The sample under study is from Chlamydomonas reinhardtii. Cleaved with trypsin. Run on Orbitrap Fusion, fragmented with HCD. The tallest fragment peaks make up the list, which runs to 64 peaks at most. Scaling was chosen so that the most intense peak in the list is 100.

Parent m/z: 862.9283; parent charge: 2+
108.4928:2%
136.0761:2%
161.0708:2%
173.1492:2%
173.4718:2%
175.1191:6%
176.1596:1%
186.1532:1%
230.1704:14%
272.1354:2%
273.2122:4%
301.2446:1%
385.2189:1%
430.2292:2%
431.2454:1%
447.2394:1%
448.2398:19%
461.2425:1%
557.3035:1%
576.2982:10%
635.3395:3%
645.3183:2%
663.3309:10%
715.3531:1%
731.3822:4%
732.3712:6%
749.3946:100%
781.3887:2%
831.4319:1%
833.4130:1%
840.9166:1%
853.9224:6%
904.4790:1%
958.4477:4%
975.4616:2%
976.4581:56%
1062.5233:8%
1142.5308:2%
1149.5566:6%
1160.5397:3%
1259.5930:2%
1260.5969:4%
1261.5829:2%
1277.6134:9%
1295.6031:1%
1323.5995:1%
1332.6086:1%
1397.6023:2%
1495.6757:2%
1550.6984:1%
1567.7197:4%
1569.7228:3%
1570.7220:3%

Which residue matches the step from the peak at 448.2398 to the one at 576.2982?
They sit 128.0584 apart, and that matches glutamine (Q) (residue mass 128.0586).

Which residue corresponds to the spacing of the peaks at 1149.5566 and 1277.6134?
Here the gap is 128.0568, a match for glutamine (Q) with its residue mass of 128.0586.

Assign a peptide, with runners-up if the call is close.
[TMT6plex]-W[Dioxidation]QSPTDPSYLNR
Assignment confidence: high
Not ruled out: none found

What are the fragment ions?
136.0761 -> immonium Y; 175.1191 -> y(1)+; 230.1704 -> tag ion; 272.1354 -> y(2)-NH3+; 385.2189 -> y(3)-NH3+; 448.2398 -> b(1)+; 461.2425 -> int PSYL; 576.2982 -> b(2)+; 635.3395 -> a(3)+; 645.3183 -> b(3)-H2O+; 663.3309 -> b(3)+; 731.3822 -> y(6)-H2O+; 732.3712 -> y(6)-NH3+; 749.3946 -> y(6)+; 853.9224 -> prec-H2O++; 958.4477 -> b(6)-H2O+; 976.4581 -> b(6)+; 1062.5233 -> y(9)+; 1142.5308 -> b(8)-H2O+; 1149.5566 -> y(10)+; 1160.5397 -> b(8)+; 1259.5930 -> y(11)-H2O+; 1260.5969 -> y(11)-NH3+; 1277.6134 -> y(11)+; 1295.6031 -> a(9)+; 1323.5995 -> b(9)+

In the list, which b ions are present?
b1, b2, b3, b6, b8 and b9.